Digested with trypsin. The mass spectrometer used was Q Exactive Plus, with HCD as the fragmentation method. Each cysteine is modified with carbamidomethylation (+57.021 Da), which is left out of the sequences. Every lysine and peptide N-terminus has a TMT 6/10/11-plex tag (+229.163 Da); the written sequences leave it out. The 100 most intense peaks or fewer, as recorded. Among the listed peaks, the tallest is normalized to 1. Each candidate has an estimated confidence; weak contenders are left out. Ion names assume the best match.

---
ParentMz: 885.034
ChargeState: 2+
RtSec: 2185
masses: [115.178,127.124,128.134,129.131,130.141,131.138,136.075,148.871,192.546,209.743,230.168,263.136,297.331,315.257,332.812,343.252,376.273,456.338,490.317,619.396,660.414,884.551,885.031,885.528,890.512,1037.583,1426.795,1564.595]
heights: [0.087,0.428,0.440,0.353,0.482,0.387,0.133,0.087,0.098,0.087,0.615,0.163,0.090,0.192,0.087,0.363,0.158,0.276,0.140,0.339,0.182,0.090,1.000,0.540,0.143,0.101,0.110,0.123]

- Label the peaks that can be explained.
  127.124 (reporter), 128.134 (reporter), 129.131 (reporter), 130.141 (reporter), 131.138 (reporter), 136.075 (Y immonium), 230.168 (cleaved tag), 315.257 (a1), 343.252 (b1), 376.273 (y1), 456.338 (b2), 490.317 (y2), 619.396 (b3), 660.414 (y4), 885.031 (prec²⁺), 885.528 (prec²⁺+i), 890.512 (y6), 1037.583 (y7), 1426.795 (y10)

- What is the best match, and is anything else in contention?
  - LIYLFTEGINK, probability 0.99

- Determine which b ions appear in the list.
  b1, b2 and b3.

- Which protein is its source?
  Stabilin 1 (STAB1, A0A8V1AH50), residues 561 to 571.

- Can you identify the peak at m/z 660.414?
  m/z 660.414 = y4; the last 4 residues (GINK), charge 1+.

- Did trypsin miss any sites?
  No missed cleavages.